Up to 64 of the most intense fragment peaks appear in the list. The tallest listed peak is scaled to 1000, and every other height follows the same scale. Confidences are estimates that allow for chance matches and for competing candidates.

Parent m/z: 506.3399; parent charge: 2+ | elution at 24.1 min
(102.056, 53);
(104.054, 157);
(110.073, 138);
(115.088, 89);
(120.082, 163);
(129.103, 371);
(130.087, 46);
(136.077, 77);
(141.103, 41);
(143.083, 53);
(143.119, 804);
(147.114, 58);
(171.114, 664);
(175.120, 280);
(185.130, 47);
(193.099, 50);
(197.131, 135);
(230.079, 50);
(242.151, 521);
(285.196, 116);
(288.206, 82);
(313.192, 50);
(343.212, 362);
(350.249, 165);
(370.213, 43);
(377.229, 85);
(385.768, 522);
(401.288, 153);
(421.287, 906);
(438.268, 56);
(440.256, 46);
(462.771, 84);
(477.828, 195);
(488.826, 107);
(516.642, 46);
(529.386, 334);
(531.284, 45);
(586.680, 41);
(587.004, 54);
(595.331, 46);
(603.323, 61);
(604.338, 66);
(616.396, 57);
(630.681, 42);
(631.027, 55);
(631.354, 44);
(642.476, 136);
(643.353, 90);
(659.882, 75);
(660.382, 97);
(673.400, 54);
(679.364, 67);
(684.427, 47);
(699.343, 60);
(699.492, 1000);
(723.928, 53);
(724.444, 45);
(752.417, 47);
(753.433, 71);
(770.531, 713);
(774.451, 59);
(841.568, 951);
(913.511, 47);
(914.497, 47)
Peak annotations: [(175.12, "y1 +R"), (288.21, "y2 +L"), (401.29, "y3 +L"), (529.39, "y4 +K"), (642.48, "y5 +L"), (699.49, "y6 +G"), (350.25, "y6(2+)"), (770.53, "y7 +A"), (385.77, "y7(2+)"), (841.57, "y8 +A"), (421.29, "y8(2+)"), (477.83, "y9(2+) +L"), (171.11, "b2 +GL"), (242.15, "b3 +A"), (313.19, "b4 +A"), (370.21, "b5 +G"), (143.12, "a2"), (285.20, "a4"), (115.09, "int. AA-28"), (143.08, "int. AA"), (185.13, "int. LA")]
Assignment: GLAAGLKLLR, 99%
Modified residues: none
Chemical formula: C46H86N14O11
Monoisotopic mass: 1010.6600 Da
Intensity explained: 69%
Protein's organism: Acididesulfobacillus acetoxydans
Precursor neutral mass: 1010.665 Da
Residues whose order the peaks leave open: none

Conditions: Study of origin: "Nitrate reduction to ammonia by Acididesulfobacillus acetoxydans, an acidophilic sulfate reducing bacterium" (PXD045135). Source species: Acididesulfobacillus acetoxydans. Conditions of this sample: strain: DSM 29876; material: cells; medium: anoxic basal medium with glycerol and yeast extract; time: mid-exponential phase; treatment: sulfate as electron acceptor (20 mM sulfate). Cleavage enzyme: trypsin. Fragmentation: HCD; instrument: Orbitrap Exploris 480.